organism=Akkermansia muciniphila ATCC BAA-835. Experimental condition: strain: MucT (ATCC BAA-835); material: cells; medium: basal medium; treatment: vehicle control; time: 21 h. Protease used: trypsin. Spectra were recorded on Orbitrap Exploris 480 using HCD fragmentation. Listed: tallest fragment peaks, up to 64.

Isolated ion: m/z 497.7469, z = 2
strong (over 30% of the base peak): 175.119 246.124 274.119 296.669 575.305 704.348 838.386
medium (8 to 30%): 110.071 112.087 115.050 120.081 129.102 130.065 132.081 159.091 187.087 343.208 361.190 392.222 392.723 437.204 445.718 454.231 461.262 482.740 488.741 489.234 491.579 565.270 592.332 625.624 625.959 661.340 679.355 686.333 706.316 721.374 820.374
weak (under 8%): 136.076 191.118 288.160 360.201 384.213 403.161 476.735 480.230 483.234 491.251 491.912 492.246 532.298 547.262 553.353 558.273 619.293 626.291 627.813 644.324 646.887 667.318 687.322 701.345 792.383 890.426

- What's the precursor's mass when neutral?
  Computed: 993.479 Da. Method: (m/z − 1.00728) × 2.

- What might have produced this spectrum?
  SWENFRR (high, 95%)

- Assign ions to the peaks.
  175.119 y1 +R, 592.332 y4 +NFR, 296.669 y4^2, 721.374 y5 +E, 361.190 y5^2, 454.231 y6^2 +W, 274.119 b2 +SW, 403.161 b3 +E, 820.374 b6 +NFR, 461.262 y3-NH3, 575.305 y4-NH3, 288.160 y4-NH3^2, 704.348 y5-NH3, 890.426 y6-NH3, 445.718 y6-NH3^2, 246.124 a2, 792.383 a6, 488.741 p-H2O^2, 489.234 p-NH3^2, 547.262 internal ENFR, 112.087 R-NH3 immonium, 120.081 F immonium, 159.091 W immonium

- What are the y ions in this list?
  y1, y4, y5 and y6.